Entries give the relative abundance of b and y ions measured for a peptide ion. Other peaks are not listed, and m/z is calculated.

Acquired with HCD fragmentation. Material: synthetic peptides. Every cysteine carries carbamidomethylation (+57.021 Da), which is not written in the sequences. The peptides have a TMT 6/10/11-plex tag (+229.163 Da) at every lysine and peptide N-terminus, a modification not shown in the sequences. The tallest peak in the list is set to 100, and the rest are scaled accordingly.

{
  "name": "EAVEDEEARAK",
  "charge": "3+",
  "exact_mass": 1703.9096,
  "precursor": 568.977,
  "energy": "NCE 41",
  "masses": [302.211,337.729,359.213,376.276,402.250,430.250,447.313,466.772,524.285,529.318,588.807,603.414,629.809,638.341,658.361,673.859,773.388,803.494,902.430,932.536,1031.473,1047.563,1102.510,1176.606,1275.674,1346.711],
  "heights": [5,91,38,40,36,47,66,92,21,46,6,2,12,11,32,30,100,3,37,5,25,5,7,11,5,4],
  "label": ["y3(2+)","y4(2+)","b1","y1","y5(2+)","b2","y2","y6(2+)","y7(2+)","b3","y8(2+)","y3","b9(2+)","y9(2+)","b4","y10(2+)","b5","y5","b6","y6","b7","y7","b8","y8","y9","y10"]
}

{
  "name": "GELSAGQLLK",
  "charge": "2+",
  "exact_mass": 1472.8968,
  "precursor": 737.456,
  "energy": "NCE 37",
  "masses": [287.192,376.276,416.234,489.360,529.318,602.444,616.350,687.387,730.502,744.409,787.524,858.561,872.468,945.593,985.552,1058.677,1098.636,1187.720],
  "heights": [20,100,89,54,43,33,55,34,9,33,41,26,95,35,56,18,32,6],
  "label": ["b1","y1","b2","y2","b3","y3","b4","b5","y4","b6","y5","y6","b7","y7","b8","y8","b9","y9"]
}

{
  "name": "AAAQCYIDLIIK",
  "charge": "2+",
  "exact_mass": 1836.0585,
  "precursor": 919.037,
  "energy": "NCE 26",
  "masses": [301.207,372.244,376.276,443.282,489.360,571.340,602.444,715.528,731.371,830.555,894.434,943.639,1007.518,1106.702,1122.545,1235.629,1266.733,1348.713,1394.792,1461.797,1465.829,1536.866],
  "heights": [33,31,100,32,66,36,27,89,23,36,22,18,27,18,85,28,28,45,18,42,19,18],
  "label": ["b1","b2","y1","b3","y2","b4","y3","y4","b5","y5","b6","y6","b7","y7","b8","b9","y8","b10","y9","b11","y10","y11"]
}

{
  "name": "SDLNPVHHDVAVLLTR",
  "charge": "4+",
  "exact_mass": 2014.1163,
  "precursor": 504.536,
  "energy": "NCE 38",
  "masses": [175.119,251.671,276.167,317.202,389.251,415.546,432.229,472.247,496.772,502.335,512.301,545.313,565.301,580.830,601.403,622.815,659.356,672.349,672.440,678.891,707.867,756.409,757.402,771.509,855.477,886.536,992.536,1023.595,1160.653],
  "heights": [24,2,23,5,58,3,100,1,7,73,9,45,7,10,26,63,49,16,17,5,23,9,4,9,22,14,8,10,1],
  "label": ["y1","y4(2+)","y2","b1","y3","b9(3+)","b2","b11(3+)","b7(2+)","y4","y9(2+)","b3","b8(2+)","y10(2+)","y5","b9(2+)","b4","b10(2+)","y6","y12(2+)","b11(2+)","b5","b12(2+)","y7","b6","y8","b7","y9","y10"]
}

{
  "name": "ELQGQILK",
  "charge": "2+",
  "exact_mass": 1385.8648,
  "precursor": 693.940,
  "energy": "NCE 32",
  "masses": [359.213,376.276,472.297,489.360,600.355,602.444,657.377,730.502,785.435,787.524,898.520,915.582,1011.604,1028.667],
  "heights": [100,95,64,64,63,35,21,15,64,73,61,40,42,50],
  "label": ["b1","y1","b2","y2","b3","y3","b4","y4","b5","y5","b6","y6","b7","y7"]
}

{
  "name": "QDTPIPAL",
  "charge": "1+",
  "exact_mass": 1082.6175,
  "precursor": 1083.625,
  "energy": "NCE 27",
  "masses": [300.192,358.229,473.256,510.329,574.303,671.356,784.440,881.493,952.530],
  "heights": [10,7,26,3,49,4,100,2,15],
  "label": ["y3","b1","b2","y5","b3","b4","b5","b6","b7"]
}

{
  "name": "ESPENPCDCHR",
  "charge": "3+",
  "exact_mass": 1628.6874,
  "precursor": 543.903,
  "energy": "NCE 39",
  "masses": [175.119,236.608,294.121,312.178,359.213,374.137,422.663,446.245,472.209,479.685,543.298,587.235,672.340,747.266,786.383,844.319,958.362],
  "heights": [21,3,2,7,19,8,80,100,32,3,3,37,71,47,42,60,5],
  "label": ["y1","y3(2+)","y4(2+)","y2","b1","y5(2+)","y6(2+)","b2","y3","y7(2+)","b3","y4","b4","y5","b5","y6","y7"]
}

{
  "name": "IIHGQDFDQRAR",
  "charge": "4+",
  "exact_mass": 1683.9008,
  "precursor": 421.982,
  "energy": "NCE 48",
  "masses": [175.119,201.632,246.156,265.662,297.202,325.713,343.254,389.742,396.709,447.256,456.338,530.316,593.397,650.419],
  "heights": [30,2,34,37,11,4,100,1,4,2,44,1,2,1],
  "label": ["y1","y3(2+)","y2","y4(2+)","b3(2+)","b4(2+)","b1","b5(2+)","y6(2+)","b6(2+)","b2","y4","b3","b4"]
}

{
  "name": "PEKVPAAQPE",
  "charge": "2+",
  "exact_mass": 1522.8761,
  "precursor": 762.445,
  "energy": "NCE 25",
  "masses": [245.113,373.172,456.266,540.845,576.363,612.299,640.392,688.919,813.523,912.592,1151.719,1279.777],
  "heights": [18,2,1,4,7,5,100,1,1,6,4,11],
  "label": ["y2","y3","b2","b6(2+)","b7(2+)","y6","b8(2+)","b9(2+)","b3","b4","b7","b8"]
}

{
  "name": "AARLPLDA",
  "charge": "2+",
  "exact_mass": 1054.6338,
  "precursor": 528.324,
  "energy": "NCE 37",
  "masses": [205.082,301.207,318.166,321.218,369.745,372.244,415.219,426.287,483.800,755.441],
  "heights": [7,8,2,7,5,4,11,12,100,6],
  "label": ["y2","b1","y3","b4(2+)","b5(2+)","b2","y4","b6(2+)","b7(2+)","y7"]
}

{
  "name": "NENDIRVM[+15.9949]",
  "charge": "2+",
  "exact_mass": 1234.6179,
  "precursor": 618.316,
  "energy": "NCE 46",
  "masses": [166.053,265.122,344.213,473.256,486.259,534.307,587.299,702.326,815.410],
  "heights": [6,3,17,18,5,5,17,100,15],
  "label": ["y1","y2","b1","b2","b6(2+)","y4","b3","b4","b5"]
}

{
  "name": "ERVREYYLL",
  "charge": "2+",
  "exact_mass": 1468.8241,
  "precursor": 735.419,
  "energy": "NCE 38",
  "masses": [132.102,245.186,359.213,385.745,450.267,515.314,531.798,556.317,613.330,669.872,955.525,1111.626],
  "heights": [16,41,36,59,44,27,41,47,100,80,17,14],
  "label": ["y1","y2","b1","b4(2+)","b5(2+)","b2","b6(2+)","y8(2+)","b7(2+)","b8(2+)","y7","y8"]
}

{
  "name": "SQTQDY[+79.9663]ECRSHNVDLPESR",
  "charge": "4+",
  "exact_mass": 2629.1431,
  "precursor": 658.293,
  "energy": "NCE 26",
  "masses": [175.119,244.627,262.151,445.261,488.246,546.308,567.901,601.330,605.915,614.593,638.938,652.935,674.367,677.281,714.975,716.357,735.349,789.394,790.340,799.871,815.426,851.348,908.370,921.385,929.469,978.899,1015.417,1071.959],
  "heights": [3,10,37,6,50,5,12,21,78,13,76,11,5,100,40,56,6,8,36,6,17,12,5,7,9,14,10,8],
  "label": ["y1","y4(2+)","y2","b2","y4","b3","b11(3+)","y5","b12(3+)","y14(3+)","b13(3+)","y15(3+)","b4","b14(3+)","b15(3+)","y6","y12(2+)","b5","b17(3+)","y13(2+)","y7","b11(2+)","b12(2+)","y14(2+)","y8","y15(2+)","b14(2+)","b15(2+)"]
}